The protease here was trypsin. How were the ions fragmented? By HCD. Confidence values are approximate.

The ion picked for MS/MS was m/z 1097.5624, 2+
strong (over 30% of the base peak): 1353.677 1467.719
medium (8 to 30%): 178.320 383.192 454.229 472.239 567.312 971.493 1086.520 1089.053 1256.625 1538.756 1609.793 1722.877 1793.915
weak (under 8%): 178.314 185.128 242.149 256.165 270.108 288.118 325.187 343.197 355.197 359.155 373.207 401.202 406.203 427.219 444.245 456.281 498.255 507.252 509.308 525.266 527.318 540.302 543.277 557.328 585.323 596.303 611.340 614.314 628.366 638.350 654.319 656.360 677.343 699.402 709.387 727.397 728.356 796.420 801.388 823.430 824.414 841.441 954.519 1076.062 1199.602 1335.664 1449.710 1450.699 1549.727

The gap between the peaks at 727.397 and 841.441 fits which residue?
Here the gap is 114.044, a match for asparagine (N) with its residue mass of 114.043.

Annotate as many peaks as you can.
406.203: y4; 507.252: y5; 654.319: y6; 801.388: y7; 971.493: y9; 1086.520: y10; 1199.602: y11; 1256.625: y12; 1353.677: y13; 677.343: y13(2+); 1467.719: y14; 1538.756: y15; 1609.793: y16; 1722.877: y17; 1793.915: y18; 288.118: b3; 401.202: b4; 472.239: b5; 585.323: b6; 656.360: b7; 727.397: b8; 841.441: b9; 1335.664: y13-18; 1449.710: y14-18; 1450.699: y14-17; 270.108: b3-18; 383.192: b4-18; 454.229: b5-18; 567.312: b6-18; 638.350: b7-18; 709.387: b8-18; 823.430: b9-18; 824.414: b9-17; 373.207: a4; 444.245: a5; 557.328: a6; 628.366: a7; 699.402: a8; 1089.053: p-17(2+); 185.128: internal IA; 242.149: internal GIA; 256.165: internal ALA; 343.197: internal TGIA

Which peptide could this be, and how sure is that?
* ETGIALAANPGIDGLFFTGSSR (very high)

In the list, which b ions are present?
b3, b4, b5, b6, b7, b8 and b9.

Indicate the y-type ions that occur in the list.
y4, y5, y6, y7, y9, y10, y11, y12, y13, y14, y15, y16, y17 and y18.

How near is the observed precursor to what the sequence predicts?
By calculation the m/z is 1097.5606, which means an error of +1.7 ppm.

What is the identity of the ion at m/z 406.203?
Peak m/z 406.203 -> y4: the last 4 residues (GSSR), charge 1+.